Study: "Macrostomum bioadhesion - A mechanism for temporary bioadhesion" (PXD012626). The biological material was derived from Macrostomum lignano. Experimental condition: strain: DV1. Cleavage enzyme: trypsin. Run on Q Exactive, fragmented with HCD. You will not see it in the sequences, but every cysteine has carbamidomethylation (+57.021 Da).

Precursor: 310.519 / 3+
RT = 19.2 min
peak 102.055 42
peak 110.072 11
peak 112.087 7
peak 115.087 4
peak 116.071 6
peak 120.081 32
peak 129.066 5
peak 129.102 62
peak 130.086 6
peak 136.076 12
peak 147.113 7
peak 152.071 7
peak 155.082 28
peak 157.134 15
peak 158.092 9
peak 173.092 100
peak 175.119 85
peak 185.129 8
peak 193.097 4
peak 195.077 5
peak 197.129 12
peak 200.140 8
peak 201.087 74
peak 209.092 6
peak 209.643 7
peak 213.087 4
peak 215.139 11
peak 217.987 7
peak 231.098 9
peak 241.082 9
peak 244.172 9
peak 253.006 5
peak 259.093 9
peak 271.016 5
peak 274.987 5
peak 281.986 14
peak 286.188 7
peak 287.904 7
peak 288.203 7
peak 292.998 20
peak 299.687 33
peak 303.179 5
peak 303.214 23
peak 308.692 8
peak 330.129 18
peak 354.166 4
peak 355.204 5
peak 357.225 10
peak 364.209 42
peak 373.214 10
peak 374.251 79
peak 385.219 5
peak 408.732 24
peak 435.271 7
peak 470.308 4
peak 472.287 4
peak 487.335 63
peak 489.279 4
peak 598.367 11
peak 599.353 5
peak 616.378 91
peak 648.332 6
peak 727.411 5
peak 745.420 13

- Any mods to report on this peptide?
  None.

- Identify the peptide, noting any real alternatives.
  IAEEIAKR
Confidence: 99%

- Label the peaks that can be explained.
  immonium E	102.055
immonium R-NH3	112.087
a2	157.134
y1-NH3	158.092
internal AE-CO	173.092
y1	175.119
b2	185.129
internal AK	200.140
internal AE	201.087
internal EE-CO	231.098
internal EE-H2O	241.082
y4++	244.172
internal EE	259.093
y2-NH3	286.188
y5-H2O++	299.687
y2	303.214
y5++	308.692
internal AEE	330.129
y3-NH3	357.225
y6-H2O++	364.209
y6++	373.214
y3	374.251
y7++	408.732
y4-NH3	470.308
y4	487.335
y5-H2O	598.367
y5-NH3	599.353
y5	616.378
y6-H2O	727.411
y6	745.420

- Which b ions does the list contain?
  b2.

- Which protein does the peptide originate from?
  E1 ubiquitin-activating enzyme (A0A1I8ICF6), residues 479 to 486 (other genes whose proteins hold it: 5).

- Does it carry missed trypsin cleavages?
  The chain stayed uncut after K7, which makes 1.

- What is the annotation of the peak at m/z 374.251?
  m/z: 374.251 | Ion: y3 | Description: the last 3 residues (AKR), charge 1+